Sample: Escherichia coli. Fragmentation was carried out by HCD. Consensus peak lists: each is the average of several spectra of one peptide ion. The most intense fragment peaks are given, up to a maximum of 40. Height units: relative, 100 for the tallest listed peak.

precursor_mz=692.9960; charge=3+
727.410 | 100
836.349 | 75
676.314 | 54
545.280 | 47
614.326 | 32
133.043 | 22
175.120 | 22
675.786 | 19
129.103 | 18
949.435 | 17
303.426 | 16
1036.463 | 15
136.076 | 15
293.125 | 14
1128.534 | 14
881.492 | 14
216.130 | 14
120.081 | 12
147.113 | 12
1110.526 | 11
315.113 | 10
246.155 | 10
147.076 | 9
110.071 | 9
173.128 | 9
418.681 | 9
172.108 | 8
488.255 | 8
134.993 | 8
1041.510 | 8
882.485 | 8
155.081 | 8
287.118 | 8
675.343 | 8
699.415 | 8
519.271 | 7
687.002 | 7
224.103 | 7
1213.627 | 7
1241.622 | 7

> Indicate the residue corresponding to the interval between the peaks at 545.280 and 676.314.
Spacing 131.034 -> methionine (M), residue mass 131.040.

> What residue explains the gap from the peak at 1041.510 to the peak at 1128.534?
A gap of 87.024 fits serine (S), residue mass 87.032.

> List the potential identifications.
SGARIEIPGC(+57.02)SLC(+57.02)MGNQAR
Certainty: 99%
Not ruled out: -

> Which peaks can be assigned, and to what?
175.12 = y1, 246.16 = y2, 488.26 = y4, 545.28 = y5, 676.31 = y6, 836.35 = y7, 418.68 = y7^2, 949.44 = y8, 1036.46 = y9, 675.79 = y12^2, 614.33 = b6, 727.41 = b7, 881.49 = b9, 1041.51 = b10, 1128.53 = b11, 1241.62 = b12, 1110.53 = b11-H2O, 699.42 = a7, 1213.63 = a12, 687.00 = prec-H2O^3, 155.08 = PG internal, 315.11 = PGC(+57.02) internal, 133.04 = imm C(cam), 882.49 = b9+i

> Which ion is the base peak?
m/z 727.410 = b7; the first 7 residues (SGARIEI), charge 1+.